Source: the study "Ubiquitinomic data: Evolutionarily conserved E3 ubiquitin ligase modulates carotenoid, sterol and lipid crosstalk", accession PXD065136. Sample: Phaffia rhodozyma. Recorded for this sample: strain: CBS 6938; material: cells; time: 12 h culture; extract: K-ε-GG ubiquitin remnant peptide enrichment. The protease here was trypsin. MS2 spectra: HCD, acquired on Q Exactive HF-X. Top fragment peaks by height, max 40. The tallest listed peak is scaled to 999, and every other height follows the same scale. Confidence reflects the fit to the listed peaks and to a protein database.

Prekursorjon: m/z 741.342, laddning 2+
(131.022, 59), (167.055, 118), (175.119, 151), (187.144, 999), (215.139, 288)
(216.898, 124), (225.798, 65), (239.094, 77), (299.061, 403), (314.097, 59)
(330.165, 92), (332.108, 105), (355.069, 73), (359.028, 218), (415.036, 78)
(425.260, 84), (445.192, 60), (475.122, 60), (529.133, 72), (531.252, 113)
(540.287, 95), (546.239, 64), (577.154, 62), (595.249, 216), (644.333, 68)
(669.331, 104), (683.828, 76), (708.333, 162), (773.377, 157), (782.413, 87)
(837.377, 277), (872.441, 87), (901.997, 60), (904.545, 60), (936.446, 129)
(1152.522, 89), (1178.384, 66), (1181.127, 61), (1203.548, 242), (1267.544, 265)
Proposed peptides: {"TIDDTVEISEGM(+15.99)R": "99%"}
Calculated mass: 1480.6715 Da | Matched intensity: 63% | Protein: 60 kDa chaperonin (A0A0F7SNM6) | Observed mass: 1480.669 Da | Residues whose order the peaks leave open: T1-I2, S9-M12
Labelled peaks: 175.119 [y1 +R] | 595.249 [y5] | 708.333 [y6 +I] | 837.377 [y7 +E] | 936.446 [y8 +V] | 1152.522 [y10 +DT] | 1267.544 [y11 +D] | 215.139 [b2 +TI] | 330.165 [b3 +D] | 445.192 [b4 +D] | 546.239 [b5 +T] | 531.252 [y5-CH4SO] | 644.333 [y6-CH4SO] | 773.377 [y7-CH4SO] | 872.441 [y8-CH4SO] | 1203.548 [y11-CH4SO] | 187.144 [a2] | 314.097 [internal DDT-H2O] | 332.108 [internal DDT]